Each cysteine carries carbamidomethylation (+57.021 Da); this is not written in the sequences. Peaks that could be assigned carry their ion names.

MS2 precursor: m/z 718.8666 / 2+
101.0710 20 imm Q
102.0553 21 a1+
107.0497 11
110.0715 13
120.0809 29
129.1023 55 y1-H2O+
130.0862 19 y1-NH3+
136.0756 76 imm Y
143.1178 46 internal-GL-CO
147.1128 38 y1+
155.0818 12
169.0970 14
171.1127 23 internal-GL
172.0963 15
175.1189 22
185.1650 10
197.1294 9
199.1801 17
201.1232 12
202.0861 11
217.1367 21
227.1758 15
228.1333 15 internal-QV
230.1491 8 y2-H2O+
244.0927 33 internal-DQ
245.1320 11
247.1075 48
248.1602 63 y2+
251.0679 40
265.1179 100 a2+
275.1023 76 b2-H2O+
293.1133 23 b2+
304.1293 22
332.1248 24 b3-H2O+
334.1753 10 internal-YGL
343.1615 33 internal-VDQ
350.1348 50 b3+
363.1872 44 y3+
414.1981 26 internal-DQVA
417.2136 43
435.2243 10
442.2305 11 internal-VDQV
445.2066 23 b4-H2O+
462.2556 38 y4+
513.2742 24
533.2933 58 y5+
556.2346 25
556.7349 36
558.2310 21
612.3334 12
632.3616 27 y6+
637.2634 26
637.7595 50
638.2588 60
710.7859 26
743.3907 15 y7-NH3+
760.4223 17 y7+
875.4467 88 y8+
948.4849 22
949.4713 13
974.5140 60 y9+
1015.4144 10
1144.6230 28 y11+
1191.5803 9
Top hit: EYGLVDQVAVDTK, probability 99%
Modified residues: none; Monoisotopic mass: 1435.7195 Da; Precursor mass error: -0.6 ppm; Bonds covered: 11 of 12; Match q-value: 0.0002; Protein match: ATP-dependent Clp protease proteolytic subunit (clpP, P56317); Position in protein: 185-197; Neutral mass: 1435.719 Da

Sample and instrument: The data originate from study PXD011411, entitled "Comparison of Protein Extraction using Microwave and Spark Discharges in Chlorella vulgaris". The material is from Chlorella vulgaris. Sample conditions: material: whole cells; treatment: spark discharge; extract: pellet; time: directly processed. The sample was digested using trypsin. Acquisition details: instrument Q Exactive, fragmentation HCD.